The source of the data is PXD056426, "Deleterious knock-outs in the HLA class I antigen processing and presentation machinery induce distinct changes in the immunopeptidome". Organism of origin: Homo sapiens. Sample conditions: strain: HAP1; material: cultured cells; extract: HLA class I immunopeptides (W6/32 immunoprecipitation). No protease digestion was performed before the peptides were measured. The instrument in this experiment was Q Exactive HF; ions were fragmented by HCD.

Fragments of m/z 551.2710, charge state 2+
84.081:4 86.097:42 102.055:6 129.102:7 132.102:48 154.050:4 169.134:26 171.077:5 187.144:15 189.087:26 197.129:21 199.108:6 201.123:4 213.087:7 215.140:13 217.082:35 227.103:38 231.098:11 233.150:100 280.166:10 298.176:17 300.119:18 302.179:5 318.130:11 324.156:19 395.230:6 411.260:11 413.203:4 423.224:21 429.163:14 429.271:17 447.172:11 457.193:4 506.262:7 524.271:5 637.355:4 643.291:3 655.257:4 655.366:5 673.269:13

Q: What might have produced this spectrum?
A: SETEPEPVTL (confidence 0.99)

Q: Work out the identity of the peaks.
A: 132.102 -> y1, 233.150 -> y2, 429.271 -> y4, 655.366 -> y6, 217.082 -> b2, 318.130 -> b3, 447.172 -> b4, 673.269 -> b6, 215.140 -> y2-H2O, 411.260 -> y4-H2O, 637.355 -> y6-H2O, 300.119 -> b3-H2O, 429.163 -> b4-H2O, 655.257 -> b6-H2O, 189.087 -> a2, 169.134 -> internal-PV-CO, 197.129 -> internal-PV, 199.108 -> internal-EP-CO, 201.123 -> internal-VT, 213.087 -> internal-ET-H2O, 227.103 -> internal-EP, 231.098 -> internal-ET, 280.166 -> internal-PVT-H2O, 298.176 -> internal-PVT, 324.156 -> internal-PEP, 423.224 -> internal-PEPV, 457.193 -> internal-ETEP, 524.271 -> internal-PEPVT, 86.097 -> Imm-L/I, 102.055 -> Imm-E